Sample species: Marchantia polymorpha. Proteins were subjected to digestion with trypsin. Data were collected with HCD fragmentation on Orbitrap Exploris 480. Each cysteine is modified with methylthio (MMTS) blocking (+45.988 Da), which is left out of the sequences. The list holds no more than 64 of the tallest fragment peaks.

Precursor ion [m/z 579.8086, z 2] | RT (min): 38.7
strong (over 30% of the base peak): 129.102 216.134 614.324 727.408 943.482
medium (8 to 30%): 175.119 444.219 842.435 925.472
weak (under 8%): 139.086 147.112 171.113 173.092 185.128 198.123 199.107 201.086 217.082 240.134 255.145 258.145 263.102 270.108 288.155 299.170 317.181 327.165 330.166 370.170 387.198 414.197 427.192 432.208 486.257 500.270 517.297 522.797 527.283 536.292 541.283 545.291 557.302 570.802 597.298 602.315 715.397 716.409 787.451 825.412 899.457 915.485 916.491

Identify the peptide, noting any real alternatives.
SKTDLGLGPDR
How sure: confident

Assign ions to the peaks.
int. LG	171.113
y1	175.119
b2-H2O	198.123
b2-NH3	199.107
b2	216.134
int. TD	217.082
int. GPD	270.108
b3-H2O	299.170
b3	317.181
int. TDL	330.166
y3-NH3	370.170
y3	387.198
b4-H2O	414.197
y4-NH3	427.192
b4	432.208
y4	444.219
a5	517.297
b5-H2O	527.283
y10 2+	536.292
b5	545.291
y5	557.302
parent-H2O 2+	570.802
y6-NH3	597.298
b6	602.315
y6	614.324
b7	715.397
y7	727.408
y8-NH3	825.412
y8	842.435
y9-H2O	925.472
y9	943.482

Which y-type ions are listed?
y1, y3, y4, y5, y6, y7, y8, y9 and y10.

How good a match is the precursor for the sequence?
We calculate m/z 579.8093, so the error is -1.2 ppm.

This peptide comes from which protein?
COR domain-containing protein (Mp_1g27080, A0AAF6AUR5), residues 1364 to 1374.